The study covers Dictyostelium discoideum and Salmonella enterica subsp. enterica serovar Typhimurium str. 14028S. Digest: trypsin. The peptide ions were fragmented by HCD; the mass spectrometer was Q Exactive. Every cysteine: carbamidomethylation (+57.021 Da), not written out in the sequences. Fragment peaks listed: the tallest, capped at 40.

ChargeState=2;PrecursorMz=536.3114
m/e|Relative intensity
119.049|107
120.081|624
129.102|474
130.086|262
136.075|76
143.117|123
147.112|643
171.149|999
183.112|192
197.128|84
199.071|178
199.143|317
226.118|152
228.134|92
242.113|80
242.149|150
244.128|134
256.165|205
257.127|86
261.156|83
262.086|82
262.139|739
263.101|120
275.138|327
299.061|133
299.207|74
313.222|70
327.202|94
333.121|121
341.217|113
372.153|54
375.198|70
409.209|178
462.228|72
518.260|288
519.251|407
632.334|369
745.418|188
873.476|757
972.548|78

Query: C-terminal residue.
Residue: lysine (K).

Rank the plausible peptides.
- VVGALLGSNNK: 99%

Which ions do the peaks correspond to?
129.102 [y1-H2O] | 130.086 [y1-NH3] | 147.112 [y1] | 171.149 [a2] | 199.143 [b2] | 228.134 [int(VGA)] | 242.149 [int(GAL)] | 244.128 [y2-NH3] | 256.165 [b3] | 261.156 [y2] | 299.207 [a4] | 327.202 [b4] | 341.217 [int(VGAL)] | 375.198 [y3] | 462.228 [y4] | 519.251 [y5] | 632.334 [y6] | 745.418 [y7] | 873.476 [y9] | 972.548 [y10]

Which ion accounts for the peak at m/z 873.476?
m/z 873.476 is assigned as y9, that is, the last 9 residues (GALLGSNNK), charge 1+.

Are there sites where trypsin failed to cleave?
The peptide contains none.